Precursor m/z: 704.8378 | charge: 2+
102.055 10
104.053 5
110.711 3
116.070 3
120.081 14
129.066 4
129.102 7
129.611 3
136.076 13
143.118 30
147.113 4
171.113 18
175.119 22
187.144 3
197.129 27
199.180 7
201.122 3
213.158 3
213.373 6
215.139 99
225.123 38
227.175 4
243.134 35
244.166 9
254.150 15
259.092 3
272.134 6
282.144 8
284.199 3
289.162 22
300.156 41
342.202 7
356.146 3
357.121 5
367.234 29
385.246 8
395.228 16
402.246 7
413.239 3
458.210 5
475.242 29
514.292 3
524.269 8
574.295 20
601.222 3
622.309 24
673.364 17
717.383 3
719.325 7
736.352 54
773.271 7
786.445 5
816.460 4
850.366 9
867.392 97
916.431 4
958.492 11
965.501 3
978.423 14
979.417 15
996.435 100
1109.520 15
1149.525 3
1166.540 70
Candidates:
#1 ELGLEMNFWNR (confident)
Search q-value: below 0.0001
Precursor neutral mass: 1407.661 Da
Residues the ladder does not order: E1-L2
Marked peaks:
m/z 102.055: a1
m/z 104.053: imm(M)
m/z 120.081: imm(F)
m/z 143.118: internal LG-28
m/z 171.113: internal LG
m/z 175.119: y1
m/z 215.139: a2
m/z 225.123: b2-18
m/z 243.134: b2
m/z 272.134: y2-17
m/z 282.144: b3-18
m/z 284.199: internal LGL
m/z 289.162: y2
m/z 300.156: b3
m/z 385.246: a4
m/z 395.228: b4-18
m/z 413.239: b4
m/z 458.210: y3-17
m/z 475.242: y3
m/z 524.269: b5-18
m/z 622.309: y4
m/z 719.325: y5-17
m/z 736.352: y5
m/z 850.366: y6-17
m/z 867.392: y6
m/z 916.431: b8-18
m/z 978.423: y7-18
m/z 979.417: y7-17
m/z 996.435: y7
m/z 1109.520: y8
m/z 1149.525: y9-17
m/z 1166.540: y9

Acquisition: Sampled organism(s): Maribacter sp. MAR_2009_72. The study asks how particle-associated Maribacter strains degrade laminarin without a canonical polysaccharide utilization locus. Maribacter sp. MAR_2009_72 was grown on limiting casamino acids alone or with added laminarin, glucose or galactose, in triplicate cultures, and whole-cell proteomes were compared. Protease: trypsin. The mass spectrometer used was Q Exactive HF, with HCD as the fragmentation method.